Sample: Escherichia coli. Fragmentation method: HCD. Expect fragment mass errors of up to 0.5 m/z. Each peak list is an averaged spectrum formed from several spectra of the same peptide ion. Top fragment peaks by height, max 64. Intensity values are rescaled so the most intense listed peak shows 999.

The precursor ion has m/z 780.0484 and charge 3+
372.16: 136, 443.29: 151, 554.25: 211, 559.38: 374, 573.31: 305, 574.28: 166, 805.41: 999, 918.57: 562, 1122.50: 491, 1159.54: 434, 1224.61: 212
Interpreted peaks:
  559.38 y5
  805.41 y7 +MD
  918.57 y8 +L
  1122.50 y10 +GM[Oxidation]
  372.16 b3 +EIE
  443.29 b4 +A
  554.25 b5-H2O
Peptide call: EIEAEFPVSITGM[Oxidation]LMDAIEAR
Posterior probability: 90%
Lower-ranked matches: -
Modifications: oxidation on M13
Monoisotopic mass: 2337.1232 Da
Protein: Glutathione synthetase (gshB, P04425)
Protein positions: 292-312
Taxon: Escherichia coli